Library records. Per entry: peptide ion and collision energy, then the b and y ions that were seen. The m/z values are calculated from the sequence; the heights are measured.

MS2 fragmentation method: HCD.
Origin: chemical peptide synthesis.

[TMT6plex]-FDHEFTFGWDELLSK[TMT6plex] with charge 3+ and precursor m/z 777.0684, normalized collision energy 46
> 315.166|48 b3^2+
> 376.276|32 y1
> 377.239|6 b1
> 379.687|63 b4^2+
> 453.221|15 b5^2+
> 463.308|59 y2
> 492.266|100 b2
> 503.745|5 b6^2+
> 576.392|30 y3
> 605.790|3 b8^2+
> 629.324|45 b3
> 689.476|10 y4
> 758.367|25 b4
> 818.518|5 y5
> 905.435|7 b5
> 933.545|4 y6
> 1006.483|1 b6

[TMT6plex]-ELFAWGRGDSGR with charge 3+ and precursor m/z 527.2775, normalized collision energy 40
> 175.119|36 y1
> 232.140|6 y2
> 319.172|100 y3
> 324.165|2 y6^2+
> 352.675|2 y7^2+
> 359.213|44 b1
> 434.199|3 y4
> 445.715|4 y8^2+
> 472.297|66 b2
> 481.234|5 y9^2+
> 491.221|29 y5
> 545.306|5 b7^2+
> 554.768|7 y10^2+
> 573.817|2 b8^2+
> 611.310|18 y11^2+
> 619.365|70 b3
> 631.330|30 b9^2+
> 674.846|4 b10^2+
> 690.402|52 b4
> 703.357|9 b11^2+
> 704.343|6 y7
> 876.482|4 b5
> 890.423|1 y8
> 933.503|4 b6
> 1108.528|3 y10

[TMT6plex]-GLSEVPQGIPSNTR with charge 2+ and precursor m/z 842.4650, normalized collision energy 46
> 175.119|28 y1
> 276.167|8 y2
> 287.192|51 b1
> 390.210|4 y3
> 400.276|32 b2
> 477.242|3 y4
> 487.308|46 b3
> 574.294|21 y5
> 616.350|100 b4
> 715.419|30 b5
> 744.400|6 y7
> 812.472|2 b6
> 872.458|2 y8
> 940.530|3 b7
> 969.511|11 y9
> 997.552|3 b8
> 1068.580|3 y10

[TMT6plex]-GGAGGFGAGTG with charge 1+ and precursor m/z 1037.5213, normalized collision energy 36
> 177.087|2 y2
> 234.108|2 y3
> 287.192|33 b1
> 344.213|47 b2
> 415.250|58 b3
> 472.272|54 b4
> 509.235|1 y6
> 529.293|100 b5
> 676.362|60 b6
> 733.383|90 b7
> 804.420|44 b8
> 861.442|25 b9
> 962.489|7 b10

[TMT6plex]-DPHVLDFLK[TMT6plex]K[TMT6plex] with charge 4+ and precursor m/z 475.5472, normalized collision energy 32
> 290.158|32 b3^2+
> 339.692|9 b4^2+
> 345.197|100 b1
> 367.270|5 y2^2+
> 376.276|4 y1
> 396.234|1 b5^2+
> 423.812|6 y3^2+
> 442.250|9 b2
> 453.748|4 b6^2+
> 486.646|20 y8^3+
> 497.347|32 y4^2+
> 518.997|34 y9^3+
> 554.860|45 y5^2+
> 579.309|20 b3
> 611.402|95 y6^2+
> 660.936|60 y7^2+
> 729.466|4 y8^2+

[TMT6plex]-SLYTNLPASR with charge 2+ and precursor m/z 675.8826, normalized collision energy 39
> 175.119|76 y1
> 262.151|12 y2
> 317.202|68 b1
> 329.188|2 y6^2+
> 333.188|5 y3
> 430.241|37 y4
> 430.286|39 b2
> 543.325|17 y5
> 593.350|41 b3
> 657.368|15 y6
> 694.397|37 b4
> 758.416|24 y7
> 808.440|100 b5
> 921.524|54 b6
> 1034.563|15 y9
> 1089.614|2 b8

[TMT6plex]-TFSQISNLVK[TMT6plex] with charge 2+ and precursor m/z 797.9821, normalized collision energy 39
> 331.218|49 b1
> 376.276|100 y1
> 475.344|42 y2
> 478.286|30 b2
> 565.318|36 b3
> 588.428|22 y3
> 693.377|74 b4
> 702.471|18 y4
> 789.503|83 y5
> 806.461|37 b5
> 893.493|20 b6
> 902.587|19 y6
> 1007.536|40 b7
> 1030.646|8 y7
> 1117.678|18 y8
> 1120.620|31 b8
> 1219.688|16 b9
> 1264.746|13 y9

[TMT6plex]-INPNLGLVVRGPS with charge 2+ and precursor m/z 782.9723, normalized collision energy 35
> 203.103|18 y2
> 260.124|15 y3
> 343.254|95 b1
> 416.225|10 y4
> 457.297|100 b2
> 515.294|10 y5
> 554.350|5 b3
> 554.827|3 y11^2+
> 611.849|1 y12^2+
> 614.362|9 y6
> 653.414|48 b10^2+
> 668.393|19 b4
> 681.925|11 b11^2+
> 727.446|6 y7
> 730.451|9 b12^2+
> 781.477|14 b5
> 784.468|27 y8
> 838.498|26 b6
> 897.552|12 y9
> 951.582|25 b7
> 1011.595|6 y10
> 1050.651|18 b8
> 1108.647|62 y11
> 1149.719|8 b9
> 1222.690|54 y12

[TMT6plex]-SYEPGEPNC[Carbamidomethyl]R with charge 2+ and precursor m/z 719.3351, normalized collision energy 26
> 175.119|11 y1
> 317.202|16 b1
> 480.266|10 b2
> 546.245|96 y4
> 609.308|98 b3
> 675.288|4 y5
> 763.382|6 b5
> 829.362|93 y7
> 892.425|100 b6
> 958.405|11 y8
> 989.478|3 b7
> 1103.521|5 b8
> 1121.468|16 y9
> 1263.551|5 b9

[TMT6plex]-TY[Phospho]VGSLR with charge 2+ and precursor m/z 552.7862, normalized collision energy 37
> 175.119|100 y1
> 288.203|18 y2
> 331.218|12 b1
> 375.235|10 y3
> 432.257|9 y4
> 531.325|5 y5
> 574.248|12 b2
> 673.316|11 b3
> 730.337|15 b4
> 774.355|4 y6
> 817.369|10 b5
> 930.453|12 b6

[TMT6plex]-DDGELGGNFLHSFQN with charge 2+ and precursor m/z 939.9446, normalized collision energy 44
> 133.061|4 y1
> 261.119|3 y2
> 345.197|36 b1
> 408.188|1 y3
> 460.224|68 b2
> 517.246|23 b3
> 617.304|2 y11^2+
> 632.279|1 y5
> 646.288|100 b4
> 759.372|33 b5
> 816.394|22 b6
> 873.415|32 b7
> 987.458|68 b8
> 1134.526|15 b9
> 1247.611|3 b10